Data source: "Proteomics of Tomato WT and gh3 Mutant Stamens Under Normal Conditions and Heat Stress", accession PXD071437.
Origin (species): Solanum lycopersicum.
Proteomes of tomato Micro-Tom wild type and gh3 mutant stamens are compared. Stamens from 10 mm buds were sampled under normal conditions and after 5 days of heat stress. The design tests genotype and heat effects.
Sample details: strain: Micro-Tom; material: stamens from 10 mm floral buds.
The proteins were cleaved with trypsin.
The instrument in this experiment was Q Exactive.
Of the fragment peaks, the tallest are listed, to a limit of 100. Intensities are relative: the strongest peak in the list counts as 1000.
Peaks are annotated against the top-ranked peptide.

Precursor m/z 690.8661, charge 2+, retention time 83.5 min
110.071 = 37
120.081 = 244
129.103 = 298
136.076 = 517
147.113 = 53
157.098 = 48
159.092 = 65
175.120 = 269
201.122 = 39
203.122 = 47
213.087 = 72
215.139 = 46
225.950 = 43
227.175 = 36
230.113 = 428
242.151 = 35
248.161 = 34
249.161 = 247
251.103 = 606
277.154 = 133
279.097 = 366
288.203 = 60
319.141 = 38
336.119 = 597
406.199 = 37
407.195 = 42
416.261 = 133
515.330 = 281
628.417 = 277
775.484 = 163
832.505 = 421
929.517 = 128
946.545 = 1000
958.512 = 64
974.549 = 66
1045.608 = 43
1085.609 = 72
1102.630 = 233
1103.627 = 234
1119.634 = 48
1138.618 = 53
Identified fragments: y1 (175.12) | y2 (288.20) | y3 (416.26) | y4 (515.33) | y5 (628.42) | y6 (775.48) | y7 (832.51) | y8 (946.55) | y9 (1045.61) | y10 (1102.63) | b2 (279.10) | b3 (336.12) | y8-NH3 (929.52) | y10-NH3 (1085.61) | a2 (251.10) | internal GV-CO (129.10) | internal GV (157.10) | internal QL (242.15) | internal NGF (319.14) | imm F (120.08) | imm Y (136.08) | y10 isotope (1103.63)
Candidates:
1) DYGVNGFIVQLR (confidence 99%)
Precursor error: -1.5 ppm
Matched intensity: 79%
Cleavages seen: 10 of 11
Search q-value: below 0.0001
Neutral mass: 1379.718 Da
Residues whose order the peaks leave open: D1-Y2